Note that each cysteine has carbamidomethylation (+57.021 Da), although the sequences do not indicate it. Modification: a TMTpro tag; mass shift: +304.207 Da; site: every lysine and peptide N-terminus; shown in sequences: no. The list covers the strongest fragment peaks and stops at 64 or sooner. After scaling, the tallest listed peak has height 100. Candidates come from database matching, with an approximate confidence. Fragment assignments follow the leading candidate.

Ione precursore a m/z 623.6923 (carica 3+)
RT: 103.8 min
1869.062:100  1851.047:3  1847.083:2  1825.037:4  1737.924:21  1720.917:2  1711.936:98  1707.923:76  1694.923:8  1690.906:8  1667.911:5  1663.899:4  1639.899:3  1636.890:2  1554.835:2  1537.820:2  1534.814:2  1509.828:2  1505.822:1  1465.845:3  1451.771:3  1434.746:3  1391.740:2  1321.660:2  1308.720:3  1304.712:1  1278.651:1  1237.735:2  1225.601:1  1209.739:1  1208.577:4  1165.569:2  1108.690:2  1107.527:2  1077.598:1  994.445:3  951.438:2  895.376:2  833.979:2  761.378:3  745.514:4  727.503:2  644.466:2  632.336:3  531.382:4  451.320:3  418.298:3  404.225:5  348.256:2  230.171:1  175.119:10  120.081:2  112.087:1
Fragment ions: 175.12 -> y1 +R, 404.23 -> y3 +TQ, 632.34 -> y5 +VE, 761.38 -> y6 +E, 1225.60 -> y10, 1451.77 -> y12 +LI, 418.30 -> b1 +I, 531.38 -> b2 +L, 644.47 -> b3 +I, 745.51 -> b4 +T, 1108.69 -> b7 +IVE(+21.98), 1237.74 -> b8 +E, 1465.85 -> b10 +VE, 895.38 -> y7-NH3, 994.45 -> y8-NH3, 1107.53 -> y9-NH3, 1208.58 -> y10-NH3, 1321.66 -> y11-NH3, 1434.75 -> y12-NH3, 727.50 -> b4-H2O, 1209.74 -> a8, 1869.06 -> precursor, 112.09 -> imm(R-NH3)
Best hit: ILITIVEEVETQR, carrying a sodium ion in place of a proton (+21.982 Da) at an undetermined site (high, 90%)
Neutral mass: 1868.055 Da

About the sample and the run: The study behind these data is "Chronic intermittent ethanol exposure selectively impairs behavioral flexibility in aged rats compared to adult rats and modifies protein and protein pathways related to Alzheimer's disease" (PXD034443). Taxonomy: Rattus norvegicus. The sample: material: hippocampus; time: aged (70 weeks old at start); tmt mix: ethanol gavage and water gavage rats; fraction: 6. Enzyme used for proteolysis: trypsin. The mass spectrometer used for acquisition was Q Exactive HF.